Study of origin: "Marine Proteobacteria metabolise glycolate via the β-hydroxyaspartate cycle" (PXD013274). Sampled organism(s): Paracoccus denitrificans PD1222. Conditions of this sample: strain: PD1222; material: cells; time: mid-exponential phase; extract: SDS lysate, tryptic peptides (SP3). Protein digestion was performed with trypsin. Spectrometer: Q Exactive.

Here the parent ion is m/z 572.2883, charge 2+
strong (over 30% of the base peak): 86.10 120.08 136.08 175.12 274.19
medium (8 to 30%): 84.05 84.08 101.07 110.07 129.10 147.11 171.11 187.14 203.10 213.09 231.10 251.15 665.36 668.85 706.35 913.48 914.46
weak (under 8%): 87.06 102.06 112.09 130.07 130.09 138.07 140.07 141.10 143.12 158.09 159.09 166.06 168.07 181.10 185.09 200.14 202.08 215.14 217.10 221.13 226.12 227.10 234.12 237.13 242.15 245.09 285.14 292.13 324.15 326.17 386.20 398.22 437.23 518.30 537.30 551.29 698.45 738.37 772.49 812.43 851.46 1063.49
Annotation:
175.12 y1+ +R
518.30 y4+ +ETL
665.36 y5+ +F
812.43 y6+ +F
913.48 y7+ +T
231.10 b2+ +TE
158.09 y1-NH3+
213.09 b2-H2O+
203.10 a2+
84.05 imm E-H2O
86.10 imm L/I
102.06 imm E
112.09 imm R-NH3
120.08 imm F
Possible peptides:
1) TETFFETLR - very high, 99%
Modified residues: none | Formula: C52H78N12O17 | Calculated monoisotopic mass: 1142.5608 Da | Mass error: +1.1 ppm | Intensity explained: 41% | Backbone bonds with an ion: 5 of 8 | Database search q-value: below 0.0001 | Protein match: Aminopyrimidine aminohydrolase (Pden_3673, A1B896) | Species: Paracoccus denitrificans